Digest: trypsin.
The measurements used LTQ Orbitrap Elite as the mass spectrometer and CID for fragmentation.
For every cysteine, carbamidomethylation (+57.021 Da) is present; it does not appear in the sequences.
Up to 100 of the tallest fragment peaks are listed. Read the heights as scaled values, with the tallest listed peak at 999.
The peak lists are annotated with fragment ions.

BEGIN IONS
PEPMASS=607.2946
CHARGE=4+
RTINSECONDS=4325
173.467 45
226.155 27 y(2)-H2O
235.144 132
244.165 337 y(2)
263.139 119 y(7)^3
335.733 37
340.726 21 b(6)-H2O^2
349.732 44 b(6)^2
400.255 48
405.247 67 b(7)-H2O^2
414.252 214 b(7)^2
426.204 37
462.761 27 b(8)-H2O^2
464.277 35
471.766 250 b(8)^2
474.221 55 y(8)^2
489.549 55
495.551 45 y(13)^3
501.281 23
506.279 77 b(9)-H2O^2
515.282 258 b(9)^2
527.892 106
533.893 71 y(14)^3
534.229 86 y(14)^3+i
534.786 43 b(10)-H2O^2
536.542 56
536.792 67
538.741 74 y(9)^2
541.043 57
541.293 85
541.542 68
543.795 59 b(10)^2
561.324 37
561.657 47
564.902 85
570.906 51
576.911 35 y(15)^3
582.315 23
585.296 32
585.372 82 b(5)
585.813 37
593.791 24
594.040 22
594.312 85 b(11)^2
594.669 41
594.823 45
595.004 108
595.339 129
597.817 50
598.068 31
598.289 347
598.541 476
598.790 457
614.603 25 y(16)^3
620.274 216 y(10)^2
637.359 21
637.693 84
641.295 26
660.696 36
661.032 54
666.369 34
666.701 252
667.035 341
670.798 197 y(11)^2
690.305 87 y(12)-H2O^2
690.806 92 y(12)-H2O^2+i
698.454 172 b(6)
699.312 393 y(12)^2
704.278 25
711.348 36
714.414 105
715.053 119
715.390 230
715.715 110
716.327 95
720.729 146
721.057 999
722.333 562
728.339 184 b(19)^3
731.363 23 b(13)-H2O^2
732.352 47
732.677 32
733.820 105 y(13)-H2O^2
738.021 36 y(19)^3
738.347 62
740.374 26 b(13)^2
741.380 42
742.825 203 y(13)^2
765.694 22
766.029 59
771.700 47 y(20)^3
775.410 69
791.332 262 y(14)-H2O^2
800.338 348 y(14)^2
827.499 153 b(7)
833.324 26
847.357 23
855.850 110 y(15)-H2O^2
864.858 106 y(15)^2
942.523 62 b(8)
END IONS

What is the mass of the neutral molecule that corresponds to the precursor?
It comes to 2425.149 Da, via (m/z − 1.00728) × 4.

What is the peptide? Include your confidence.
ITRLTLEDSGTYECRASNDPK
Reliability: firm

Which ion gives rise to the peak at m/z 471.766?
The peak at m/z 471.766 comes from b(8)^2, that is, the first 8 residues (ITRLTLED), charge 2+.

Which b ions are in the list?
b5, b6, b7, b8, b9, b10, b11, b13 and b19.